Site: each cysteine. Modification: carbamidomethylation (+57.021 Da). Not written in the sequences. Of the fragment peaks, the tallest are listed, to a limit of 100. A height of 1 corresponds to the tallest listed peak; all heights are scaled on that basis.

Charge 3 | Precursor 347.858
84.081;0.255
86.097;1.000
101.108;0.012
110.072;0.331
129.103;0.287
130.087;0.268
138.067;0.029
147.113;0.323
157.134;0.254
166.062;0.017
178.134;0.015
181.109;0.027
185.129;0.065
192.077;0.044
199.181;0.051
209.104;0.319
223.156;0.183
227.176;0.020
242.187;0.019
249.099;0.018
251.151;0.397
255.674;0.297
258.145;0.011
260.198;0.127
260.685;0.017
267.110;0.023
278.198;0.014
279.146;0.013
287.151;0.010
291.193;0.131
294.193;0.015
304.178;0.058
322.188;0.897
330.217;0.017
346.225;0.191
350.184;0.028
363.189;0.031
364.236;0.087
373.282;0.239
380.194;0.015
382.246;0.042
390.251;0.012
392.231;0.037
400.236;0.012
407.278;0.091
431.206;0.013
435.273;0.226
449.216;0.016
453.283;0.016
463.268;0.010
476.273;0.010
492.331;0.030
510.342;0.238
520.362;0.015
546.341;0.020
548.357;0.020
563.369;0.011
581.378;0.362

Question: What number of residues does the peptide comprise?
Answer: 9 residues long.

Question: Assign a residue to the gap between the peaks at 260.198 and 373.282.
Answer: The interval measures 113.084 and matches leucine or isoleucine (L/I), residue mass 113.084.

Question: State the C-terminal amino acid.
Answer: Lysine, written K.

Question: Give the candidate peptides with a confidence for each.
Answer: (+42.01)-SISSDHLIK
Assignment confidence: 0.99
Could also be: -

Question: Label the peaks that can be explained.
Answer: imm K-NH3 84.081, imm L/I 86.097, imm K 101.108, imm H 110.072, y1-H2O 129.103, y1-NH3 130.087, y1 147.113, y2-H2O 242.187, y4²⁺ 255.674, y2 260.198, internal HLI 364.236, y3 373.282, y4-H2O 492.331, y4 510.342

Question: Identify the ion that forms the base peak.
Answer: It is imm L/I at m/z 86.097: the immonium ion of leucine or isoleucine.

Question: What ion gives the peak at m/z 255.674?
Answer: m/z 255.674 represents y4²⁺, namely the last 4 residues (HLIK), charge 2+.

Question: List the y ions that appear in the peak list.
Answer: y1, y2, y3 and y4.